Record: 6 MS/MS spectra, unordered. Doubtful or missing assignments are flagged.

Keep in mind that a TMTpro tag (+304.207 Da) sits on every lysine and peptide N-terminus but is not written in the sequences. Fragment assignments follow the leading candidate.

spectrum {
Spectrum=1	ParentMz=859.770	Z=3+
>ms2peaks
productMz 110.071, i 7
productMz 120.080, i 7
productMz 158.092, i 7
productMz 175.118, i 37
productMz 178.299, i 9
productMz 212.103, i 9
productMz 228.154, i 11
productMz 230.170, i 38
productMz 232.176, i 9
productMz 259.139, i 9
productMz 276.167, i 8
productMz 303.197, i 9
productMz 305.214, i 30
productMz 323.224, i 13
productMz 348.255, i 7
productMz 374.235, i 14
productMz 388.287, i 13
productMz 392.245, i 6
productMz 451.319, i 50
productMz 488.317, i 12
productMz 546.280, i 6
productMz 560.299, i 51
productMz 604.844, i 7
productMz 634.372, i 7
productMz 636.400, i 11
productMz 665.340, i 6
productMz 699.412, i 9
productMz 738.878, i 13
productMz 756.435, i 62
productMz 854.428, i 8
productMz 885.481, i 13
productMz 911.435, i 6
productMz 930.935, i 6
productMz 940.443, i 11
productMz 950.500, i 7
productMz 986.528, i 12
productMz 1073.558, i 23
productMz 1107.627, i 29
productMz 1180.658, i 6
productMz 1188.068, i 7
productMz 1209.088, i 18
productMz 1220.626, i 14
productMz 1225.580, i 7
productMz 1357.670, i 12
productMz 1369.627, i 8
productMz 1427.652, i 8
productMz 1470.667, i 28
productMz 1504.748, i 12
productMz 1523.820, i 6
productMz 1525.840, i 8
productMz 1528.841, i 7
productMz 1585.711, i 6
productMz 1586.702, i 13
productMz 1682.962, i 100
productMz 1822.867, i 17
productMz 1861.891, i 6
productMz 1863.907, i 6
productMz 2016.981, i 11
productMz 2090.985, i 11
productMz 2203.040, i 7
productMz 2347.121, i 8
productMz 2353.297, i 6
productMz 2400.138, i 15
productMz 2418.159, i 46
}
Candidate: no peptide assigned
Neutral mass: 2576.288 Da

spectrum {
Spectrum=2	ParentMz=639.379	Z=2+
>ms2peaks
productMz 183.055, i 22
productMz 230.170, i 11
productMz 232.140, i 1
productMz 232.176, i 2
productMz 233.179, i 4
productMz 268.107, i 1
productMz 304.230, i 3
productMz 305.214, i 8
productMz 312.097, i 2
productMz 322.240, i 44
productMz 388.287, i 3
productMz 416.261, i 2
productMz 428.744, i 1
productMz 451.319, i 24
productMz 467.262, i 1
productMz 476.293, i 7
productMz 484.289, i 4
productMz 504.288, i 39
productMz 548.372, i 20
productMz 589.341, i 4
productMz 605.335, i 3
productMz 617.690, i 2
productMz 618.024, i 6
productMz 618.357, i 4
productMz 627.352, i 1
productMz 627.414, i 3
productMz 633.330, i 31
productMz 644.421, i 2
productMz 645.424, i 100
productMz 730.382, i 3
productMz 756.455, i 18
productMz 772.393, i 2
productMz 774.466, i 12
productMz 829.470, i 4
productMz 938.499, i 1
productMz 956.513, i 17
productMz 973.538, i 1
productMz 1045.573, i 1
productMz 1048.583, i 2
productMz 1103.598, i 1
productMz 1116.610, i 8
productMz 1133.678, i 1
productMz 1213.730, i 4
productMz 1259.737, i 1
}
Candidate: unknown
Neutral mass: 1276.743 Da

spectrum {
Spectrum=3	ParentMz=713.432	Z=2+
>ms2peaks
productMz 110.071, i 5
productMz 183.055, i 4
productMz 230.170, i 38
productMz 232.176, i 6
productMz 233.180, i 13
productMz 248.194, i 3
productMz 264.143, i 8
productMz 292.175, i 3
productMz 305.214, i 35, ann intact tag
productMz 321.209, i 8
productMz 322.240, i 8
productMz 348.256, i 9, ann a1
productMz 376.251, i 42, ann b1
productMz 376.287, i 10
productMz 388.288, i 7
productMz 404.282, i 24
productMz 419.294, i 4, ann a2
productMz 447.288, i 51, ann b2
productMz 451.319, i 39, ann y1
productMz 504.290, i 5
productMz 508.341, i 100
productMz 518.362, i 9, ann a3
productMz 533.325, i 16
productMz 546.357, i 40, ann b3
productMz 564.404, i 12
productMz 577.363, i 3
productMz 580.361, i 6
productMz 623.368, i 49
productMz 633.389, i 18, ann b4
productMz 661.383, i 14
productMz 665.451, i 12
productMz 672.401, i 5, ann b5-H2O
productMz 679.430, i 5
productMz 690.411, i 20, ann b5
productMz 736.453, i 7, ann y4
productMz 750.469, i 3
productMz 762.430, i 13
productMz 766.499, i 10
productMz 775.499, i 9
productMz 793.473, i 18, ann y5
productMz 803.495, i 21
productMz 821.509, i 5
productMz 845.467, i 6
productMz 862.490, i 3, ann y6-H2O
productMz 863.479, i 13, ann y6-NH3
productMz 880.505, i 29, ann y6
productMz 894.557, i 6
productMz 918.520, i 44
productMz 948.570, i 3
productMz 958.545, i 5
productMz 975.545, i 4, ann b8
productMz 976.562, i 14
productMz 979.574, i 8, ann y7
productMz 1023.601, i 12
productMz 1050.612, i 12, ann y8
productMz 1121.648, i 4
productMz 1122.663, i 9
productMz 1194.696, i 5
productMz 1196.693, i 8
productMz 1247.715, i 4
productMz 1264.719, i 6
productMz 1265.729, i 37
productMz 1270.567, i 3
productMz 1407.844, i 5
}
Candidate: AAVSGDVAK (0.50)
Neutral mass: 1424.849 Da

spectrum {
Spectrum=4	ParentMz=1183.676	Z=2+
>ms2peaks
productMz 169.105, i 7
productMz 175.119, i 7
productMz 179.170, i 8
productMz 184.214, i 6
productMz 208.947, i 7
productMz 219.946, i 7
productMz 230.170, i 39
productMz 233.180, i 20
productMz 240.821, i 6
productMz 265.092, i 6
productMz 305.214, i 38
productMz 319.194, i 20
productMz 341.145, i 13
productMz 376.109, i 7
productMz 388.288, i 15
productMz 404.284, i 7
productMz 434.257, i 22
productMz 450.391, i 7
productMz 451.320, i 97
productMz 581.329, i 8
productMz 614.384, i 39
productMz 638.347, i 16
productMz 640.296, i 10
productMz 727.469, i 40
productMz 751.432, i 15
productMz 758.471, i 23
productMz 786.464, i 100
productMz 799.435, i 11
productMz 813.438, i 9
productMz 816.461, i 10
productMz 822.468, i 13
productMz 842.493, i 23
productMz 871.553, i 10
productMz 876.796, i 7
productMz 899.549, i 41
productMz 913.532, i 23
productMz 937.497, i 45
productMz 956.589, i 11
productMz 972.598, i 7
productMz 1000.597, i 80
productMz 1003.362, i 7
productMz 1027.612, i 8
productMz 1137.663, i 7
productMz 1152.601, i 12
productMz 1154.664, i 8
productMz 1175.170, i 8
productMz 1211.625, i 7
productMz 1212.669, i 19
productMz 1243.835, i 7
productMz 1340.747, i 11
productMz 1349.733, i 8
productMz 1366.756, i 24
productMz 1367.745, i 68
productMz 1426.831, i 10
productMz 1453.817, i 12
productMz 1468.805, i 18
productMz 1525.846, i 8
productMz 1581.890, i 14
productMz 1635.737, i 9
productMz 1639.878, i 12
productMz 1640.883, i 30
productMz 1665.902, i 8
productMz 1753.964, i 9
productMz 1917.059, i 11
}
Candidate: unassigned
Neutral mass: 2365.337 Da

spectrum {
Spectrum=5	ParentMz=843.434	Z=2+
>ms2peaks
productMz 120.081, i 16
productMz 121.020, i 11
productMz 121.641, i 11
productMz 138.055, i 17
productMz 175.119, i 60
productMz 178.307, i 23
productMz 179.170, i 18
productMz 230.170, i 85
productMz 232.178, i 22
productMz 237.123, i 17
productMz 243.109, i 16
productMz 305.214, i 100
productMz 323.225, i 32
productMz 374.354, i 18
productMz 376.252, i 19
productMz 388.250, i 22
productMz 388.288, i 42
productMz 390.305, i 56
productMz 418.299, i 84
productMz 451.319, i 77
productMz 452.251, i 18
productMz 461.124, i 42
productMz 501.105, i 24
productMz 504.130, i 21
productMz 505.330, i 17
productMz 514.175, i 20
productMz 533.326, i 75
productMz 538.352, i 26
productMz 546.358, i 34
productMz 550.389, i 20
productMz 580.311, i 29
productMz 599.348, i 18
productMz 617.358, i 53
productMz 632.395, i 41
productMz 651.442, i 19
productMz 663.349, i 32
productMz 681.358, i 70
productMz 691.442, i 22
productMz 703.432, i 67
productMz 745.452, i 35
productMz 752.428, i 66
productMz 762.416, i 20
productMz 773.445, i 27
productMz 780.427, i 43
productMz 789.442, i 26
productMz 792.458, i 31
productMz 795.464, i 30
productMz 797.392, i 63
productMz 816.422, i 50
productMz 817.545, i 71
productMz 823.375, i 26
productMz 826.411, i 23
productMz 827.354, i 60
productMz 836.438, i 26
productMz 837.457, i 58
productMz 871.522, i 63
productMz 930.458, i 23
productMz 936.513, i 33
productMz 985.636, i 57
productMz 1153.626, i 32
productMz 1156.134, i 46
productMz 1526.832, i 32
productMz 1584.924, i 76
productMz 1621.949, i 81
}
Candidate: unknown
Neutral mass: 1684.853 Da

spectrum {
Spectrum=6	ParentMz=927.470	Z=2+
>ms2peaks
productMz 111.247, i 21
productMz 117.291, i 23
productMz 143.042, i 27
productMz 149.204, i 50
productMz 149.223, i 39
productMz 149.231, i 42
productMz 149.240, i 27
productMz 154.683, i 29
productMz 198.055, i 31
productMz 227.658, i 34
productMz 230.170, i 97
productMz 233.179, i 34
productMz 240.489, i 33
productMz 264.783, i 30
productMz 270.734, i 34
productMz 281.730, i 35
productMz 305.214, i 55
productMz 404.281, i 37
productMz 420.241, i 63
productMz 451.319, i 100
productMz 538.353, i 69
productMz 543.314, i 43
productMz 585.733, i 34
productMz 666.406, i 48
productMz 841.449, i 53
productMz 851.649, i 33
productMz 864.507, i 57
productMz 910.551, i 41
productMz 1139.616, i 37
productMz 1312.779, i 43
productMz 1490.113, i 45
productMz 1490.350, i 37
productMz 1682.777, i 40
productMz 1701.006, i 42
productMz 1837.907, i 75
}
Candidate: none found
Neutral mass: 1852.925 Da

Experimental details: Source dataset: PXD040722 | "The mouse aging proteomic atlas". Biological source: Mus musculus. Peptides were produced with trypsin as the protease. MS used: Orbitrap Fusion Lumos.